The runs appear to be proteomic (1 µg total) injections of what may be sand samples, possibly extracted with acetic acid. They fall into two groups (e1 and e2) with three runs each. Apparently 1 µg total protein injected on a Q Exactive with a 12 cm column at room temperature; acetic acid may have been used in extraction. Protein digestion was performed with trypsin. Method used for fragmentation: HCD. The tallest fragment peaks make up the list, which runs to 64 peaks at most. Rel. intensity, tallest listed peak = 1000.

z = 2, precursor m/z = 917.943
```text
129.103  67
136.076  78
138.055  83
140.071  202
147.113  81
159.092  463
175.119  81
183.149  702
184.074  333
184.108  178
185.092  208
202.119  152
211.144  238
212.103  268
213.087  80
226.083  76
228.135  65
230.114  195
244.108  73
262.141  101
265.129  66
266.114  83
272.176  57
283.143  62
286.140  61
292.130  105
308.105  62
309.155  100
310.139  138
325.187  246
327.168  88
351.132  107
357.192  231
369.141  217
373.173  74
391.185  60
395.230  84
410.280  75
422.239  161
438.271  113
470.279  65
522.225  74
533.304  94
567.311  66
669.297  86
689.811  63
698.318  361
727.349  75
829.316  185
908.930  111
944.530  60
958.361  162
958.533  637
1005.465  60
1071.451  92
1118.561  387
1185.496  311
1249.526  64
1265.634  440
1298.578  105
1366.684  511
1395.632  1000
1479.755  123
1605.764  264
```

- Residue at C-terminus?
  That is lysine (K).

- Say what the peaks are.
  147.113 y1, 262.141 y2, 391.185 y3, 522.225 y4, 669.297 y5, 829.316 y6, 958.361 y7, 1071.451 y8, 1185.496 y9, 1298.578 y10, 1395.632 y11, 698.318 y11++, 1605.764 y13, 230.114 b2, 327.168 b3, 129.103 y1-H2O, 373.173 y3-H2O, 689.811 y11-NH3++, 212.103 b2-H2O, 213.087 b2-NH3, 309.155 b3-H2O, 310.139 b3-NH3, 422.239 b4-H2O, 202.119 a2, 908.930 parent-H2O++, 325.187 int PLN, 438.271 int IPLN, 567.311 int PLNIE, 727.349 int PLNIEC[+57.0215]

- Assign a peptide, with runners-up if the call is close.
  1) QTPIPLNIEC[+57.0215]FMEDK (very high)

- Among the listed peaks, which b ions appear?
  b2 and b3.